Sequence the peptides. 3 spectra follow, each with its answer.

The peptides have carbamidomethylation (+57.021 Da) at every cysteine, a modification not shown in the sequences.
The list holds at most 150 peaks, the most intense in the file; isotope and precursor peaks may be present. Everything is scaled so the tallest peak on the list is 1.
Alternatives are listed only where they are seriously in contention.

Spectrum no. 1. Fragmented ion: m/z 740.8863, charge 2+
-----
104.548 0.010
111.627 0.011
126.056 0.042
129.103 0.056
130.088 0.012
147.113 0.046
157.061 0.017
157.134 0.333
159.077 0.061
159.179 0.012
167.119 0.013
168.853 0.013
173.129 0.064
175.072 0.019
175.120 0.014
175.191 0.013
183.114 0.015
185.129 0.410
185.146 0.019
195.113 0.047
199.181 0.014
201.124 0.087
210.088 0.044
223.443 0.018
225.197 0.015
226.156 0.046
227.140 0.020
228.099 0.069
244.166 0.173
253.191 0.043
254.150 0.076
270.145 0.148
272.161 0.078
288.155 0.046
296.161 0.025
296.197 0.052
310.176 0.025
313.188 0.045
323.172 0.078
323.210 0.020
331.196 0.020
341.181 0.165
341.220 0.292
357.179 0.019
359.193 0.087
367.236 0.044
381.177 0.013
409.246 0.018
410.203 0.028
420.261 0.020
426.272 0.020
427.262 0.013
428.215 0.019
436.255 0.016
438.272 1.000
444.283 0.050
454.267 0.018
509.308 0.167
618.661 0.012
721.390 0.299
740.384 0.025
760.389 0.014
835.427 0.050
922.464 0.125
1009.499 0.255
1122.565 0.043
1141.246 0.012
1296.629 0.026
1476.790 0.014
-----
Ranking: {"IASSLSSNPDAPPPK": 0.99}
Modified residues: none; Molecular formula: C64H105N17O23; Taxon: Sordaria macrospora; Neutral mass: 1479.758 Da
What each peak is: 147.11 -> y1, 244.17 -> y2, 341.22 -> y3, 438.27 -> y4, 509.31 -> y5, 721.39 -> y7, 835.43 -> y8, 922.46 -> y9, 1009.50 -> y10, 185.13 -> b2, 272.16 -> b3, 359.19 -> b4, 760.39 -> b8, 129.10 -> y1-H2O, 130.09 -> y1-NH3, 226.16 -> y2-H2O, 227.14 -> y2-NH3, 323.21 -> y3-H2O, 420.26 -> y4-H2O, 167.12 -> b2-H2O, 254.15 -> b3-H2O, 341.18 -> b4-H2O, 454.27 -> b5-H2O, 157.13 -> a2, 331.20 -> a4, 157.06 -> internal SS-H2O, 159.08 -> internal AS, 173.13 -> internal SL-CO, 175.07 -> internal SS, 183.11 -> internal SL-H2O, 195.11 -> internal PP, 201.12 -> internal SL, 270.15 -> internal SSL-H2O, 288.16 -> internal SSL, 381.18 -> internal PDAP

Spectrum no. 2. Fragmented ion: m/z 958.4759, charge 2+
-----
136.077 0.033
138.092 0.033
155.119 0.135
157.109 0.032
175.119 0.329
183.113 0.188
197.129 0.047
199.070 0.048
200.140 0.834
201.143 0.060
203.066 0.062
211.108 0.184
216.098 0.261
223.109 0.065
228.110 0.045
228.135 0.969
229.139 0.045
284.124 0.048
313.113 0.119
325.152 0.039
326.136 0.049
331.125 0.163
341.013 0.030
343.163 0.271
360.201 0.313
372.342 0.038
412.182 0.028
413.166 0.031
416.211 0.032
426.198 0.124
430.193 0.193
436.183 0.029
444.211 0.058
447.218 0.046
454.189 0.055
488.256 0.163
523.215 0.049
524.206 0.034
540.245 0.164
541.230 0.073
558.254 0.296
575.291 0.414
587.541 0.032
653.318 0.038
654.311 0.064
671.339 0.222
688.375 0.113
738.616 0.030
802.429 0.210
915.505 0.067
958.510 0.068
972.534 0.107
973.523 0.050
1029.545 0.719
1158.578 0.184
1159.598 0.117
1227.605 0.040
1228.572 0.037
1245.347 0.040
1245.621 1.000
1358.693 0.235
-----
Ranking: {"NLDSQISEGGLNLSQGQR": 0.99}
Modified residues: none; Molecular formula: C77H130N26O31; Taxon: Sordaria macrospora; Neutral mass: 1914.937 Da
What each peak is: 175.12 -> y1, 360.20 -> y3, 488.26 -> y4, 575.29 -> y5, 688.38 -> y6, 802.43 -> y7, 915.51 -> y8, 972.53 -> y9, 1029.55 -> y10, 1158.58 -> y11, 1245.62 -> y12, 1358.69 -> y13, 228.14 -> b2, 343.16 -> b3, 430.19 -> b4, 558.25 -> b5, 671.34 -> b6, 1228.57 -> b12, 157.11 -> y1-H2O, 1227.61 -> y12-H2O, 211.11 -> b2-NH3, 325.15 -> b3-H2O, 326.14 -> b3-NH3, 412.18 -> b4-H2O, 413.17 -> b4-NH3, 540.25 -> b5-H2O, 541.23 -> b5-NH3, 653.32 -> b6-H2O, 654.31 -> b6-NH3, 200.14 -> a2, 203.07 -> internal DS, 216.10 -> internal SQ, 313.11 -> internal DSQ-H2O, 331.13 -> internal DSQ, 444.21 -> internal LDSQ, 201.14 -> a2+i, 229.14 -> b2+i

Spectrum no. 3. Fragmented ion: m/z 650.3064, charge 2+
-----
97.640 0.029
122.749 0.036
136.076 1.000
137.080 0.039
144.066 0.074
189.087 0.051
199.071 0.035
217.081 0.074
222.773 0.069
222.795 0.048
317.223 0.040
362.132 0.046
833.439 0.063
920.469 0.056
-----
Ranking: {"DTYSGTSAAEGLK": 0.90}
Modified residues: none; Molecular formula: C54H86N14O23; Taxon: Sordaria macrospora; Neutral mass: 1298.598 Da
What each peak is: 317.22 -> y3, 833.44 -> y9, 920.47 -> y10, 217.08 -> b2, 199.07 -> b2-H2O, 362.13 -> b3-H2O, 189.09 -> a2, 136.08 -> imm. Y, 137.08 -> imm. Y+i

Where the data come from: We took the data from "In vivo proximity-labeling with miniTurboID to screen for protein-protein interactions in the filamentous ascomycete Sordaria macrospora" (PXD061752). Sample organism: Sordaria macrospora. Enzyme used for proteolysis: trypsin. The instrument was Q Exactive HF. Where isotope peaks gave a fragment's charge, it was converted to its singly charged m/z.